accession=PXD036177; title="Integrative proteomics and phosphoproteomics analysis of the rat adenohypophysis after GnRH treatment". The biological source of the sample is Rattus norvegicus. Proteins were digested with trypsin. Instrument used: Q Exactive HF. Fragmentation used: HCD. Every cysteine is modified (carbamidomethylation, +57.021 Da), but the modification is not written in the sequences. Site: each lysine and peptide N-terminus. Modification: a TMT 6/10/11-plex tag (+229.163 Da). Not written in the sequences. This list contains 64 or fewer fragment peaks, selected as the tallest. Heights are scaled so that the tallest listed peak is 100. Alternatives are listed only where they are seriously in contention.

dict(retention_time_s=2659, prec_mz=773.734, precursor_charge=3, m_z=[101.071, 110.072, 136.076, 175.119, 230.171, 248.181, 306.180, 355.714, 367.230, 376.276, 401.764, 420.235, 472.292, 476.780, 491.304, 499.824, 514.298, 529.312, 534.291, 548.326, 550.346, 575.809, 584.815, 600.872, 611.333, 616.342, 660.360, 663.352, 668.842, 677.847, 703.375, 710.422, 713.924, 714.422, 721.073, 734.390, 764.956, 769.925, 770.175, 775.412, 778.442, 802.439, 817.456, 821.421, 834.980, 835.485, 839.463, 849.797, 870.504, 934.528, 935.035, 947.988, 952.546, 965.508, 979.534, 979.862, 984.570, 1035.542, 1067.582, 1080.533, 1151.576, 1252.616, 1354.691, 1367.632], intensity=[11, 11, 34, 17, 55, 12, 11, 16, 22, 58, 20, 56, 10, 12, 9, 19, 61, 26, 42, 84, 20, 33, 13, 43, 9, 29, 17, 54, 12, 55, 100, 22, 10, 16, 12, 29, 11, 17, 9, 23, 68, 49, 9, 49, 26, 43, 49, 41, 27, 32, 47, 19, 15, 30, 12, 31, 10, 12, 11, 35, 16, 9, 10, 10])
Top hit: HFPVEIDTADYVSSGPSIR (99%)
Molecular formula: C101[13C]4H160N25[15N]O33
Monoisotopic mass: 2318.1746 Da
Share of listed intensity explained: 51%
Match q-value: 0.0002
Species: Rattus norvegicus
Neutral mass: 2318.180 Da
Peak assignments: [(110.072, "imm(H)"), (136.076, "imm(Y)"), (175.119, "y1"), (230.171, "tag ion"), (306.180, "b3(2+)"), (355.714, "b4(2+)"), (367.230, "b1"), (420.235, "b5(2+)"), (472.292, "y4"), (476.780, "b6(2+)"), (514.298, "b2"), (529.312, "y5"), (534.291, "b7(2+)"), (575.809, "b8-H2O(2+)"), (584.815, "b8(2+)"), (611.333, "b9-H2O(2+)"), (616.342, "y6"), (668.842, "b10-H2O(2+)"), (677.847, "b10(2+)"), (703.375, "y7"), (710.422, "b4"), (802.439, "y8"), (839.463, "b5"), (934.528, "b6-H2O"), (952.546, "b6"), (965.508, "y9"), (1067.582, "b7"), (1080.533, "y10"), (1151.576, "y11"), (1252.616, "y12"), (1354.691, "b10")]